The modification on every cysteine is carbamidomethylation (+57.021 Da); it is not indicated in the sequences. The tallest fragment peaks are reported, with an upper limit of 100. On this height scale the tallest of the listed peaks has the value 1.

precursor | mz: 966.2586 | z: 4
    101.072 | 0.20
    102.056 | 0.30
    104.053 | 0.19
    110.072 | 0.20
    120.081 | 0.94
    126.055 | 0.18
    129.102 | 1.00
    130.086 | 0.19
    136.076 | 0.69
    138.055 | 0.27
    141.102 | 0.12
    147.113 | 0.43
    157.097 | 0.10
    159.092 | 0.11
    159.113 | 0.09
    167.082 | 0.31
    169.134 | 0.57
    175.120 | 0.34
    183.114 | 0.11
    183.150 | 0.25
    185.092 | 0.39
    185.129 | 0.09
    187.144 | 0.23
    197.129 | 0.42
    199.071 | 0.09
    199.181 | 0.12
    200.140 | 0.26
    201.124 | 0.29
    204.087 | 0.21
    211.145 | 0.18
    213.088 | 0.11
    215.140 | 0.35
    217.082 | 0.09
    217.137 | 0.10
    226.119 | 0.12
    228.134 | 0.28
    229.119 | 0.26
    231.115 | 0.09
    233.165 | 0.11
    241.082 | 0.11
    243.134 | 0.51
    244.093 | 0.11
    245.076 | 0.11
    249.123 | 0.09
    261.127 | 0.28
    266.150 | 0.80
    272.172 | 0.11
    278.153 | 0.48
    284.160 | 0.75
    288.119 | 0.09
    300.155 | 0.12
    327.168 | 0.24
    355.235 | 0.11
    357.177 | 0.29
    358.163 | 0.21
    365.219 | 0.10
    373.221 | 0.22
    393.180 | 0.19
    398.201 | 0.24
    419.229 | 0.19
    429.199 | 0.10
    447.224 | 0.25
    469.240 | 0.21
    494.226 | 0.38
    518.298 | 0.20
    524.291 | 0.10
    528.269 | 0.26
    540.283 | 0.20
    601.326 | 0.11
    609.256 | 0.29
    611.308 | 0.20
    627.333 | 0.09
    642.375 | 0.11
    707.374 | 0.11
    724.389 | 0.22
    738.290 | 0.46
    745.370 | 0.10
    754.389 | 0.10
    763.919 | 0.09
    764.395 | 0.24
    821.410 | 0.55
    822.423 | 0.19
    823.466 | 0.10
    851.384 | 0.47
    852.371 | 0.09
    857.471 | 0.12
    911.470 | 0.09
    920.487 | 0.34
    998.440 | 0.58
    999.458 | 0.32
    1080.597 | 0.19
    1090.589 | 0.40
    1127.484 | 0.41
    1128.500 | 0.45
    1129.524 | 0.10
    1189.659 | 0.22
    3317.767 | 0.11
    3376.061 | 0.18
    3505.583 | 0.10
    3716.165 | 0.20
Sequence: VPSVYPLDRLEIELLKGETILENIEFLEDTDMK
Est. probability: 90%
Modified residues: none
Molecular formula: C174H281N39O57S
Calculated mass: 3861.0009 Da
Mass error: +1.1 ppm
Intensity explained: 43%
Protein: Vascular cell adhesion protein 1 (VCAM1, P19320)
Protein positions: 427-459
Precursor neutral mass: 3861.005 Da
Fragment ions: 147.113 -> y1, 278.153 -> y2, 393.180 -> y3, 494.226 -> y4, 609.256 -> y5, 738.290 -> y6, 851.384 -> y7, 998.440 -> y8, 1127.484 -> y9, 197.129 -> b2, 284.160 -> b3, 129.102 -> y1-H2O, 130.086 -> y1-NH3, 261.127 -> y2-NH3, 266.150 -> b3-H2O, 365.219 -> b4-H2O, 169.134 -> a2, 288.119 -> int(GET), 357.177 -> int(LEN), 358.163 -> int(LED), 447.224 -> int(PSVY), 102.056 -> Imm-E, 104.053 -> Imm-M, 120.081 -> Imm-F, 136.076 -> Imm-Y

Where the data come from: Sample source (organism): Homo sapiens. Proteins were subjected to digestion with trypsin. The data were collected using HCD fragmentation.